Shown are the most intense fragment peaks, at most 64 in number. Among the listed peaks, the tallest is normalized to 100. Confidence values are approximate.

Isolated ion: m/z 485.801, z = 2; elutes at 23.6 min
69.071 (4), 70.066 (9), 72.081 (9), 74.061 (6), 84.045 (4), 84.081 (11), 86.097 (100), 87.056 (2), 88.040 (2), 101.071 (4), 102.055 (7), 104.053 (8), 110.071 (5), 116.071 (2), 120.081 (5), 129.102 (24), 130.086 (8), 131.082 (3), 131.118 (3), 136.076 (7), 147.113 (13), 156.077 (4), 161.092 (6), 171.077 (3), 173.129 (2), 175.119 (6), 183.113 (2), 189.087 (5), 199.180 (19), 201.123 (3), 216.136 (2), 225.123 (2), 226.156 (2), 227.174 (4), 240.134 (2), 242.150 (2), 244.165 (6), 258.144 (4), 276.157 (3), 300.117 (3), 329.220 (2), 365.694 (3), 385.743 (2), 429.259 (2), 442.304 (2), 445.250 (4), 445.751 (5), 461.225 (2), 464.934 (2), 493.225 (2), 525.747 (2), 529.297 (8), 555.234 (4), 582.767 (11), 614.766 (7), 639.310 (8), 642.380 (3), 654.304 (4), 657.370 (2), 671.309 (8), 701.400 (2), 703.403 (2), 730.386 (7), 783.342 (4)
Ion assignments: Imm-P 70.066, Imm-T 74.061, Imm-K-NH3 84.081, Imm-L/I 86.097, y1-H2O 129.102, y1-NH3 130.086, y1 147.113, a2 173.129, b2-H2O 183.113, b2 201.123, y2-H2O 226.156, y2 244.165, b3 329.220, y7(2+) 385.743, y8(2+) 429.259, b4 442.304, y5 529.297, y6 642.380
Candidate: LSKIPSTPK (very high)
Mods: none | Chemical formula: C44H79N11O13 | Monoisotopic mass: 969.5859 Da | Share of listed intensity explained: 50%

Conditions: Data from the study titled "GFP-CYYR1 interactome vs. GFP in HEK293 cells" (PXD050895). Sampled organism(s): Homo sapiens. Recorded for this sample: strain: HEK293; material: cell lysate; extract: GFP-Trap affinity pull-down. Digestion was done with trypsin. The measurements used Q Exactive HF-X as the mass spectrometer and HCD for fragmentation.